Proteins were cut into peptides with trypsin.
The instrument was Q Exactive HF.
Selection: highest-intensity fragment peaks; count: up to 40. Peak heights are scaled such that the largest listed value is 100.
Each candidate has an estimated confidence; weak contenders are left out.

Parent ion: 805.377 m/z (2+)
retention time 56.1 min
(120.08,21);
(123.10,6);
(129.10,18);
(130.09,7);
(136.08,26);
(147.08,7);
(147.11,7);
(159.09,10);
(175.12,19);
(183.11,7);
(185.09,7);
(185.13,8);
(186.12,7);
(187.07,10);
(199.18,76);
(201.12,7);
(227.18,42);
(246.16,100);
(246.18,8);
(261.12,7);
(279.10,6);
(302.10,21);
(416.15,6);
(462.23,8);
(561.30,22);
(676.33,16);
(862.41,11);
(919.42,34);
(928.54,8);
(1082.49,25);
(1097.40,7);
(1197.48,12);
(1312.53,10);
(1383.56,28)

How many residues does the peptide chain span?
Residue count: 14.

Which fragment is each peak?
175.12 is y1, 246.16 is y2, 462.23 is y4, 561.30 is y5, 676.33 is y6, 862.41 is y7, 919.42 is y8, 1082.49 is y9, 1312.53 is y11, 1383.56 is y12, 227.18 is b2, 199.18 is a2, 183.11 is VT-H2O internal, 185.13 is LA internal, 187.07 is AD internal, 201.12 is VT internal, 302.10 is ADD internal, 136.08 is imm. Y, 159.09 is imm. W

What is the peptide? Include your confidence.
1. LLADDYGWDVTDAR, probability 99%

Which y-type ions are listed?
y1, y2, y4, y5, y6, y7, y8, y9, y11 and y12.